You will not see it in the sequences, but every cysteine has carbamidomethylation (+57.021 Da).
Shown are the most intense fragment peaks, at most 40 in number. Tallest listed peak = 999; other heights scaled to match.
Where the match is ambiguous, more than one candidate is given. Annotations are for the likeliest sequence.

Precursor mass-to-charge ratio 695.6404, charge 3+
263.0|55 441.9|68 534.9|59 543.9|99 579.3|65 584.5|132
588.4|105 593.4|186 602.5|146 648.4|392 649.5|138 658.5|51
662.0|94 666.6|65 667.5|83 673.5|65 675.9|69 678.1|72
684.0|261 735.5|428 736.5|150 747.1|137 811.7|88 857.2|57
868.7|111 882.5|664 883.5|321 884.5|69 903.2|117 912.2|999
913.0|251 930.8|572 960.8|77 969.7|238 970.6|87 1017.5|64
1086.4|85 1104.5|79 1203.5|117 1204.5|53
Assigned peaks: [(263.0, "b2"), (441.9, "y8++"), (534.9, "y10++"), (543.9, "b10-H2O++"), (593.4, "b11-H2O++ or b5"), (602.5, "b11++"), (648.4, "y6"), (649.5, "y6 isotope"), (675.9, "b12++"), (735.5, "y7"), (736.5, "y7 isotope"), (747.1, "y14++"), (811.7, "y15++ or b15++"), (868.7, "y16++"), (882.5, "y8"), (883.5, "y8 isotope"), (903.2, "y17-H2O++"), (912.2, "y17++"), (969.7, "y18++"), (1017.5, "b9"), (1086.4, "b10-H2O"), (1104.5, "b10"), (1203.5, "b11"), (1204.5, "b11 isotope")]
Shortlist: {"FDSNEEDSASVFSPSFGLK with a sodium ion in place of a proton (+21.982 Da); the site is not settled": 0.90}
Protein's organism: Homo sapiens

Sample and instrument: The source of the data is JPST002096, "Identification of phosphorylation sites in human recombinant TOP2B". This one is from Homo sapiens. The study asks how ERK1 and ERK2 regulate TOP2B during immediate early gene transcription. Recombinant deubiquitinated human TOP2B purified from HEK293 cells was phosphorylated in vitro by ERK1 or ERK2 forms, or given kinase storage buffer only, and the TOP2B gel band was analysed to map phosphorylation sites. The sample: strain: HEK293 (protein source); material: recombinant deubiquitinated TOP2B protein, gel band; method: nano C18 LC-MS/MS, LTQ-Orbitrap Velos Pro, CID top-10. The digest was prepared with trypsin. The fragments were produced by CID. Low-resolution MS/MS; allow 0.5 m/z on fragment masses.